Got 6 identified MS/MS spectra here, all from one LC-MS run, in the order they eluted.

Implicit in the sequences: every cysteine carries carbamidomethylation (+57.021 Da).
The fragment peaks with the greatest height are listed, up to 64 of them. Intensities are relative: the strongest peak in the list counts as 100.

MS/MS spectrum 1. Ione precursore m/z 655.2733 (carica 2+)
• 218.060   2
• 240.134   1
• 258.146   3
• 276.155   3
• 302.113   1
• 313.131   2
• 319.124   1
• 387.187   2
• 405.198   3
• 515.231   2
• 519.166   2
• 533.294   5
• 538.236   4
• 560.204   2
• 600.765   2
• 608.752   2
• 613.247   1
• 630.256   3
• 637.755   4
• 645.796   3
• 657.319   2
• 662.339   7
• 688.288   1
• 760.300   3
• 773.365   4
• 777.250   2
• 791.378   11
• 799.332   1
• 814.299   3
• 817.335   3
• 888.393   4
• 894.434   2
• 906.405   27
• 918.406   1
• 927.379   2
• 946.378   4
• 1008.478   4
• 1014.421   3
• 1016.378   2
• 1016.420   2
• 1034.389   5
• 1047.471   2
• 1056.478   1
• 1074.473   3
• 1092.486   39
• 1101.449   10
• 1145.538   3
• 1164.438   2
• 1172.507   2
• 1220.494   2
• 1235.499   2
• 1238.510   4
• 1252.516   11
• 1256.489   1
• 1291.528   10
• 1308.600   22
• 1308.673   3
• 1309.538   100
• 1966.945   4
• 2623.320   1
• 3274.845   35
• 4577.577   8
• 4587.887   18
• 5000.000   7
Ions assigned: 276.155: y2 +EK, 405.198: y3 +E, 533.294: y4 +K, 662.339: y5 +E, 791.378: y6 +E, 906.405: y7 +D, 1092.486: y8 +W, 1252.516: y9 +C, 218.060: b2 +GC, 519.166: b4 +WD, 777.250: b6 +EE, 1034.389: b8 +KE, 258.146: y2-H2O, 387.187: y3-H2O, 773.365: y6-H2O, 888.393: y7-H2O, 1074.473: y8-H2O, 538.236: y8-NH3++, 1235.499: y9-NH3, 1016.378: b8-H2O, 1309.538: precursor
Best match: GCWDEEKEEK (confidence 0.99)
Modified residues: only the fixed ones
Intensity explained: 56%
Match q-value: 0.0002

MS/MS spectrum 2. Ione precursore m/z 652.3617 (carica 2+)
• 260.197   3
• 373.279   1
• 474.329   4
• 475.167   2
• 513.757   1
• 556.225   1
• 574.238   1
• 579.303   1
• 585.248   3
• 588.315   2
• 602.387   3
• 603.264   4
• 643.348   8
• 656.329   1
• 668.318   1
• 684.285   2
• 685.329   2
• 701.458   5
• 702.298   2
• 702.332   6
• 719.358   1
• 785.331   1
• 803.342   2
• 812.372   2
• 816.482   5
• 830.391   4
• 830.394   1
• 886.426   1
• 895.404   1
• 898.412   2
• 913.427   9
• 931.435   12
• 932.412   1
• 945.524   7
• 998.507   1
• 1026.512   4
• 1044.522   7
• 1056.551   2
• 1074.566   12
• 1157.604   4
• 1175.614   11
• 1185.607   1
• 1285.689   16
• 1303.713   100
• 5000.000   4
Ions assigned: 260.197: y2 +LK, 373.279: y3 +I, 474.329: y4 +T, 602.387: y5 +Q, 701.458: y6 +V, 816.482: y7 +D, 945.524: y8 +E, 1074.566: y9 +E, 1175.614: y10 +T, 588.315: y10++, 603.264: b5, 702.332: b6 +V, 830.391: b7 +Q, 931.435: b8 +T, 1044.522: b9 +I, 1157.604: b10 +L, 579.303: b10++, 1056.551: y9-H2O, 585.248: b5-H2O, 812.372: b7-H2O, 913.427: b8-H2O, 1026.512: b9-H2O, 513.757: b9-H2O++, 643.348: precursor-H2O++, 1303.713: precursor, 475.167: internal-TEED
Best match: KTEEDVQTILK (confidence 0.99)
Modified residues: none
Intensity explained: 83%
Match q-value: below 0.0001

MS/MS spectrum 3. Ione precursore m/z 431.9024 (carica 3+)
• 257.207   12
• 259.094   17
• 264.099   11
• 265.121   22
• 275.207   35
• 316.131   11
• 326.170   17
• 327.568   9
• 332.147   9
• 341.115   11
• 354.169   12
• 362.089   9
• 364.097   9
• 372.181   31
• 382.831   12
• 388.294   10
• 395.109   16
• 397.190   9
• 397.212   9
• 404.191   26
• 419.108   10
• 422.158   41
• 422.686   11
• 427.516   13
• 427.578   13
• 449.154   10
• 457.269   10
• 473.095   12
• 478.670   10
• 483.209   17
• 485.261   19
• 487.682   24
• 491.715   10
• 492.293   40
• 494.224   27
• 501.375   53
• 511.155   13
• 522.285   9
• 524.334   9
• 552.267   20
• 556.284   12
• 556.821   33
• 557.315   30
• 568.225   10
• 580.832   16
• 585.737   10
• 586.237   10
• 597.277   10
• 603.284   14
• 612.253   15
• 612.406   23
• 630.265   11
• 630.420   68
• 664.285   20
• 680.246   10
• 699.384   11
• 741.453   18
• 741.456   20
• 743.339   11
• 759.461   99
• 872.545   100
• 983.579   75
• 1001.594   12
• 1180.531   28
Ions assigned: 275.207: y2 +KK, 388.294: y3 +I, 501.375: y4 +I, 630.420: y5 +E, 759.461: y6 +E, 872.545: y7 +I, 1001.594: y8 +E, 422.158: b3 +YEE, 664.285: b5 +IE, 612.406: y5-H2O, 741.453: y6-H2O, 983.579: y8-H2O, 492.293: y8-H2O++, 556.821: y9-H2O++, 557.315: y9-NH3++, 265.121: a2, 259.094: internal-EE, 485.261: internal-IEEI
Best match: YEEIEEIIKK (confidence 0.99)
Modified residues: none
Intensity explained: 53%
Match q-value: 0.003

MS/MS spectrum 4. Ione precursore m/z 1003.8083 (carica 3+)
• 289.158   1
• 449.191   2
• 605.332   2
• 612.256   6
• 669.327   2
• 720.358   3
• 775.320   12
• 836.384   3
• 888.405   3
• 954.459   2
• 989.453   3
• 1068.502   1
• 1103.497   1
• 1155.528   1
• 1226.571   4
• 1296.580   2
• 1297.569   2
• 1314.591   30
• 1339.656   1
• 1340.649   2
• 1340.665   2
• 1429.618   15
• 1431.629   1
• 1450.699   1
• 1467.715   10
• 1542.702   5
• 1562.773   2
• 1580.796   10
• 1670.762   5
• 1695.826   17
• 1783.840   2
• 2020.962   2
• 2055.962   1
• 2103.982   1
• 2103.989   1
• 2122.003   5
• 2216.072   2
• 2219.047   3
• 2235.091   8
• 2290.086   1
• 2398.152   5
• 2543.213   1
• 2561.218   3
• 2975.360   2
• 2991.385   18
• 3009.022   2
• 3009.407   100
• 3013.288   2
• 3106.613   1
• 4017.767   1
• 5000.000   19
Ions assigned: 289.158: y2 +NR, 449.191: y3 +C, 612.256: y4 +Y, 775.320: y5 +Y, 888.405: y6 +I, 605.332: b5, 2122.003: b19, 2235.091: b20 +I, 2398.152: b21 +Y, 2561.218: b22 +Y, 2103.989: b19-H2O, 2543.213: b22-H2O, 3009.407: precursor
Best match: YKEALEAYNSAIQIDPNNSIYYCNR (confidence 0.90)
Modified residues: only the fixed ones
Intensity explained: 45%
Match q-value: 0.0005

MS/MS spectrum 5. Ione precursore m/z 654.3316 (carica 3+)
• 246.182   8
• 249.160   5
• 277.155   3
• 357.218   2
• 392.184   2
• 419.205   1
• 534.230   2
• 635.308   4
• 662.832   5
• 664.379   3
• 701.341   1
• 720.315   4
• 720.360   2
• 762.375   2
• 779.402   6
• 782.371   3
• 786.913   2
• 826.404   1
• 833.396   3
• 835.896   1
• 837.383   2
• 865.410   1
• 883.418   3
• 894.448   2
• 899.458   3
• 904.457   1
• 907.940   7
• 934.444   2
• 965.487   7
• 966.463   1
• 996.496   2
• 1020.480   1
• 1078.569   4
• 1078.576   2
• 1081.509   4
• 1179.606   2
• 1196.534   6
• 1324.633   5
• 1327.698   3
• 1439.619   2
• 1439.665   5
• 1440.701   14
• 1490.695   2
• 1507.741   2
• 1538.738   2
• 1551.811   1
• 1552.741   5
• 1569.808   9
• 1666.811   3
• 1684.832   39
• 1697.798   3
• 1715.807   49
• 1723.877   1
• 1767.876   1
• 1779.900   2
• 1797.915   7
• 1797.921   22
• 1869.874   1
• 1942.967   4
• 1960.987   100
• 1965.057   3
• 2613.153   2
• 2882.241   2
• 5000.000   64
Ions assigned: 246.182: y2 +VK, 664.379: y5 +RFD, 779.402: y6 +D, 965.487: y7 +W, 1078.569: y8 +L, 1179.606: y9 +T, 1569.808: y12 +KDF, 1684.832: y13 +D, 1797.915: y14 +L, 899.458: y14++, 277.155: b2 +YL, 392.184: b3 +D, 635.308: b5 +KD, 782.371: b6 +F, 883.418: b7 +T, 996.496: b8 +L, 1715.807: b13, 907.940: b14++ +V, 762.375: y6-NH3, 1551.811: y12-H2O, 1666.811: y13-H2O, 1779.900: y14-H2O, 865.410: b7-H2O, 1697.798: b13-H2O, 249.160: a2, 1960.987: precursor, 419.205: internal-DRF, 534.230: internal-DRFD
Best match: YLDKDFTLWDRFDVK (confidence 0.99)
Modified residues: none
Intensity explained: 61%
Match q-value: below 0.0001

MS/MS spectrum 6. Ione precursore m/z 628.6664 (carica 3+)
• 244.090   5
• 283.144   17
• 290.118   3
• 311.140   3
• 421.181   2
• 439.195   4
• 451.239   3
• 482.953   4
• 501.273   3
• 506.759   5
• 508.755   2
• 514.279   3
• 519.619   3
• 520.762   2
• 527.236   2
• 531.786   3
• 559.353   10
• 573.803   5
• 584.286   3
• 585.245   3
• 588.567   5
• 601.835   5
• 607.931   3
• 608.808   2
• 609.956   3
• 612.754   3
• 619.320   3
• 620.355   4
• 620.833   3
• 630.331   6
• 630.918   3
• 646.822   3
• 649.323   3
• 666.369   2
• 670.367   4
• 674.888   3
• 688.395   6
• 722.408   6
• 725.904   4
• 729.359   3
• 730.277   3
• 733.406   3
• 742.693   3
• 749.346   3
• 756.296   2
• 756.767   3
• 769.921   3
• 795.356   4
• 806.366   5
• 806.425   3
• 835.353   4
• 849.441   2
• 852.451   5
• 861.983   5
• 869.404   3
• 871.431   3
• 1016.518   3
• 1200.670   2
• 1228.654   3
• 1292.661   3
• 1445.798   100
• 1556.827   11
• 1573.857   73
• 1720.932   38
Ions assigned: 559.353: y5, 688.395: y6 +E, 674.888: y11++, 1445.798: y12 +P, 1573.857: y13 +Q, 1720.932: y14 +F, 311.140: b2 +YF, 439.195: b3 +Q, 649.323: b5 +PL, 670.367: y6-H2O, 666.369: y11-NH3++, 1556.827: y13-NH3, 852.451: y14-NH3++, 421.181: b3-H2O, 283.144: a2
Best match: YFQPLRDYLEELVAK (confidence 0.98)
Modified residues: none
Intensity explained: 63%
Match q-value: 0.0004

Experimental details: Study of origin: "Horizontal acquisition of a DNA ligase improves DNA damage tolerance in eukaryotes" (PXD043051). The analysed material came from Adineta vaga. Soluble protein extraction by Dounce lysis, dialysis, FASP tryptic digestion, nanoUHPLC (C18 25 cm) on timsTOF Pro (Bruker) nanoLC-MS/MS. Sample conditions: material: whole animal soluble protein extract. Digestion was done with trypsin. Instrument | timsTOF Pro.